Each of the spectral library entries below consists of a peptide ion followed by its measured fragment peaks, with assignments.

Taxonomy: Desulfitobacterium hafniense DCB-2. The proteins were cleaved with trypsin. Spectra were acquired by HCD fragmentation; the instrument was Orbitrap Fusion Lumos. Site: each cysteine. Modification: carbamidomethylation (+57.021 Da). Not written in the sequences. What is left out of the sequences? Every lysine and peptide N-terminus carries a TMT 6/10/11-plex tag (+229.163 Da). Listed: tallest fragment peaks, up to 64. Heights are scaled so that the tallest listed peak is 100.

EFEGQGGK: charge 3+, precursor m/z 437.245
101.071 9 immonium Q
102.055 18 immonium E
115.051 3 GG internal
120.081 14 immonium F
133.061 4
141.066 8
157.126 5
169.061 18 EG-H2O internal
175.120 5
176.160 4
181.062 3
186.088 9 GQ internal
187.072 4 EG internal
188.160 4
188.642 5 y1²⁺
198.088 3
217.153 14 y2²⁺
222.164 2
226.083 2
230.171 58 tag ion
245.650 4
245.664 3 y3²⁺
279.678 5
300.688 7
312.173 3
313.245 3
315.261 6
321.178 4
330.272 3
331.220 21 a1
339.196 3
343.256 25
359.215 86 b1
376.278 72 y1
426.294 4
433.299 51 y2
458.284 5
460.278 3
478.289 31 a2
487.310 8
488.273 8 b2-H2O
490.293 11
490.321 100 y3
505.321 18
506.284 100 b2
541.321 10
558.348 4
576.358 10
601.354 17 y4-NH3
605.320 5
607.332 28 a3
622.346 4
635.327 58 b3
640.365 3
646.343 6
658.375 8 y5-NH3
664.353 2 a4
669.380 3
674.338 6 b4-H2O
675.401 2 y5
691.364 7
692.349 26 b4
709.375 18
716.397 4
Posterior probability: 99%